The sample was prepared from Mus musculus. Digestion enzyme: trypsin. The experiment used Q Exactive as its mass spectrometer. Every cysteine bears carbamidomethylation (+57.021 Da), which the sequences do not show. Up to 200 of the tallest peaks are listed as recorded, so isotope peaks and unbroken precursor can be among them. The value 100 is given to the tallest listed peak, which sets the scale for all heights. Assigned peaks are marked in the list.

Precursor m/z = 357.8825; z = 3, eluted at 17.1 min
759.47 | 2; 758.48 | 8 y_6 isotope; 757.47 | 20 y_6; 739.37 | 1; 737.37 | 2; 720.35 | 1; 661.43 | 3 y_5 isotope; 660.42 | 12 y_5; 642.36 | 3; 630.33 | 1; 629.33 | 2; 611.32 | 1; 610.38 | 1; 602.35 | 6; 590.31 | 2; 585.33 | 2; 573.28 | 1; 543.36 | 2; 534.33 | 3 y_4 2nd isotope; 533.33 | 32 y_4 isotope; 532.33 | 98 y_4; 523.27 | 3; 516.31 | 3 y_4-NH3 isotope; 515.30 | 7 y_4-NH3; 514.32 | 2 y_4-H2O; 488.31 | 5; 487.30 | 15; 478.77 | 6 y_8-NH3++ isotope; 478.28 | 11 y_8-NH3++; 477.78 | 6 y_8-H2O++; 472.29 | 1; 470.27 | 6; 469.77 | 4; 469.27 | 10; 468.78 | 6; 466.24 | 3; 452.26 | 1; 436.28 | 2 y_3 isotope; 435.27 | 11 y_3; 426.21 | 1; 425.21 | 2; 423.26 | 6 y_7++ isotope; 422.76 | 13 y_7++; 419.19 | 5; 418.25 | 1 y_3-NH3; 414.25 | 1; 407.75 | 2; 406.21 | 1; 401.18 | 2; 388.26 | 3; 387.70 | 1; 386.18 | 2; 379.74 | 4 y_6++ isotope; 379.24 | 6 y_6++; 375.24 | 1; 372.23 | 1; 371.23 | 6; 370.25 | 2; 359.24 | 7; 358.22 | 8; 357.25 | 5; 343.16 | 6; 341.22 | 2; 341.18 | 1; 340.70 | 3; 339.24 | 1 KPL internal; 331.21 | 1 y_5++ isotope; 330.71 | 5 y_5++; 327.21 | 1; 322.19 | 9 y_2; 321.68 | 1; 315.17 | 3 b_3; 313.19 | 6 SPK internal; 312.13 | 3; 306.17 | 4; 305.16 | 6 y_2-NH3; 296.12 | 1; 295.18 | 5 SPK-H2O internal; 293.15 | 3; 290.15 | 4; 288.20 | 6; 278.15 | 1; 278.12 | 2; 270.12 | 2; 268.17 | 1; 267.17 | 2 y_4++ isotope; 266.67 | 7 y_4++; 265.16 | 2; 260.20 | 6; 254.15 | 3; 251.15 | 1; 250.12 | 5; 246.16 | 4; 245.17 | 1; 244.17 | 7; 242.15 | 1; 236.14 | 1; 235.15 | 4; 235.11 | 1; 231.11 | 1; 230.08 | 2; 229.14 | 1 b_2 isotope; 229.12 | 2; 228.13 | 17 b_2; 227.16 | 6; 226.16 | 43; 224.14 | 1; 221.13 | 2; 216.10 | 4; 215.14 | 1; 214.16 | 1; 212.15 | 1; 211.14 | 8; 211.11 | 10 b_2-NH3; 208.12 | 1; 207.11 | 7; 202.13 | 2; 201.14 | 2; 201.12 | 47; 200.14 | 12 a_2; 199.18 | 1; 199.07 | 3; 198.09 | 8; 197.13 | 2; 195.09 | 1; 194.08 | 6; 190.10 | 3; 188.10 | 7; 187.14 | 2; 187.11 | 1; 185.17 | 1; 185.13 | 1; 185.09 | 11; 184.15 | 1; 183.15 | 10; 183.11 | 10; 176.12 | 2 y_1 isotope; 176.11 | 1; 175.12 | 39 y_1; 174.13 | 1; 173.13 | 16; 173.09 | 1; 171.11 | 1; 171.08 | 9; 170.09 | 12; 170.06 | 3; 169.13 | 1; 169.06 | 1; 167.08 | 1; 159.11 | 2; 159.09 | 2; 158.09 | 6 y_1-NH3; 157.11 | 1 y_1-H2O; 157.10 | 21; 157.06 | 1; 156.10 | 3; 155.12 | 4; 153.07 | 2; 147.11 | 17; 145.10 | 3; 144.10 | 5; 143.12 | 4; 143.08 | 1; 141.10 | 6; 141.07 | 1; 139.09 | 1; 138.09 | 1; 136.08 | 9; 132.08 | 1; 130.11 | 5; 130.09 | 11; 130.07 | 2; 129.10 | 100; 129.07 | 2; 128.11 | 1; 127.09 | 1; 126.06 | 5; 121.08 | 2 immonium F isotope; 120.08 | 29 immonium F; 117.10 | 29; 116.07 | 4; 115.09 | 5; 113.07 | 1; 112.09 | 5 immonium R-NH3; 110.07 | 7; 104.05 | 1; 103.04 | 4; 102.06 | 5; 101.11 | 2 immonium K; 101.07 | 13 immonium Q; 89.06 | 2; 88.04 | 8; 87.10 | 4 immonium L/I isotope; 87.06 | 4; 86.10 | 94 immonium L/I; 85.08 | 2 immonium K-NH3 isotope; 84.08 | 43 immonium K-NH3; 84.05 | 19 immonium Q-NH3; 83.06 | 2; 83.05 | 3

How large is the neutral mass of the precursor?
A neutral mass of 1070.626 Da follows from (m/z − 1.00728) × 3.

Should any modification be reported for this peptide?
No, there is none to report.

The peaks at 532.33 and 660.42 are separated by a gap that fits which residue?
The spacing of 128.09 matches lysine (K), whose residue mass is 128.09.

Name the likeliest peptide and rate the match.
VQSPKPLFR
Conf.: secure